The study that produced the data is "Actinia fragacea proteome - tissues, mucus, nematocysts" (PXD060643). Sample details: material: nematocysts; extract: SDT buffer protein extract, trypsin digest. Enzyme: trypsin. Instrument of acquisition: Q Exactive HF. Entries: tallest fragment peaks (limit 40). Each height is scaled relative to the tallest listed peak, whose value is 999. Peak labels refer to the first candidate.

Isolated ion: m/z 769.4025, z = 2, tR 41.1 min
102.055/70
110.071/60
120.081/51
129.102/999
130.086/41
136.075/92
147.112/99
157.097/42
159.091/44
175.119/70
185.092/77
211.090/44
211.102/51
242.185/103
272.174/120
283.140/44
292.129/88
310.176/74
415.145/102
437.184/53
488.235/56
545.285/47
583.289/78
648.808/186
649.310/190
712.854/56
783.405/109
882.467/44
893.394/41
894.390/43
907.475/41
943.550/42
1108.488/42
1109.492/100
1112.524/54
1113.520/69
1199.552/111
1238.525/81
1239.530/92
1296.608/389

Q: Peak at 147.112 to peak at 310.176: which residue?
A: A difference of 163.064 is observed; it matches tyrosine (Y), residue mass 163.063.

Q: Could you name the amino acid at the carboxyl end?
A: Lysine, i.e. K.

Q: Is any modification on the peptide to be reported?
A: Yes, report carbamidomethylation on C10.

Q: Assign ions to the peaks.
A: 147.112 (y1 +K), 310.176 (y2 +Y), 583.289 (y4 +C(cam)I), 783.405 (y6 +SI), 882.467 (y7 +V), 1112.524 (y9 +DD), 1199.552 (y10 +S), 1296.608 (y11 +P), 648.808 (y11^2), 712.854 (y12^2 +K), 242.185 (b2 +LK), 129.102 (y1-H2O), 130.086 (y1-NH3), 415.145 (int. PSDD), 437.184 (int. C(cam)IY), 136.075 (immonium Y), 649.310 (y11^2 13C), 1113.520 (y9 13C)

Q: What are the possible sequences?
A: LKPSDDVSIC(cam)IYK (0.99)

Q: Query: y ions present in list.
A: y1, y2, y4, y6, y7, y9, y10, y11 and y12.

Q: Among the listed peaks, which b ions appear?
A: b2.

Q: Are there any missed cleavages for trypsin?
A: None were missed.